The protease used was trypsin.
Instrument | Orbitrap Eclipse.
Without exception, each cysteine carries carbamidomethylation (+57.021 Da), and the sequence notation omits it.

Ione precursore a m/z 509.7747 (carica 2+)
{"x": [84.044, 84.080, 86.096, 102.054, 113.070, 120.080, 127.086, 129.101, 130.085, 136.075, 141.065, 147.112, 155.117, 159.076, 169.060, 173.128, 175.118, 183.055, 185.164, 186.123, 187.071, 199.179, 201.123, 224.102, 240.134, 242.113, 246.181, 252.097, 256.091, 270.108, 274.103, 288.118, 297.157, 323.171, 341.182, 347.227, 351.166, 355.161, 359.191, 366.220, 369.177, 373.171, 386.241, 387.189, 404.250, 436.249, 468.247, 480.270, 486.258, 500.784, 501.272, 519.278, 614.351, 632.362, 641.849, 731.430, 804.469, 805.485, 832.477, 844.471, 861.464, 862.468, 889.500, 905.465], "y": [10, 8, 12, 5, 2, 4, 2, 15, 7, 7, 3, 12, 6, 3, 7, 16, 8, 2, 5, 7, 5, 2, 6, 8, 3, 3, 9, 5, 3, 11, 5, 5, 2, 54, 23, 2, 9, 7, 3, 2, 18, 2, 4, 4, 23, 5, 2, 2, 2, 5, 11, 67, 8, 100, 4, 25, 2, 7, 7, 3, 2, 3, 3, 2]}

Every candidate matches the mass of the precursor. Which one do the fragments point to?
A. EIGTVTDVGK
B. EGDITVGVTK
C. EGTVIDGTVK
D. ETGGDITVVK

Pick C, EGTVIDGTVK.

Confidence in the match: firm, 99%
Fragment ions:
m/z 84.044: immonium E-H2O
m/z 84.080: immonium K-NH3
m/z 86.096: immonium L/I
m/z 102.054: a1
m/z 129.101: y1-H2O
m/z 130.085: y1-NH3
m/z 147.112: y1
m/z 159.076: a2
m/z 169.060: b2-H2O
m/z 173.128: int(TV-CO)
m/z 187.071: b2
m/z 201.123: int(TV)
m/z 246.181: y2
m/z 256.091: int(DGT-H2O)
m/z 270.108: b3-H2O
m/z 274.103: int(DGT)
m/z 288.118: b3
m/z 347.227: y3
m/z 359.191: a4
m/z 366.220: y7^2
m/z 369.177: b4-H2O
m/z 373.171: int(DGTV)
m/z 386.241: y4-H2O
m/z 387.189: b4
m/z 404.250: y4
m/z 436.249: y9-H2O^2
m/z 501.272: y5-H2O
m/z 519.278: y5
m/z 614.351: y6-H2O
m/z 632.362: y6
m/z 731.430: y7
m/z 832.477: y8
m/z 889.500: y9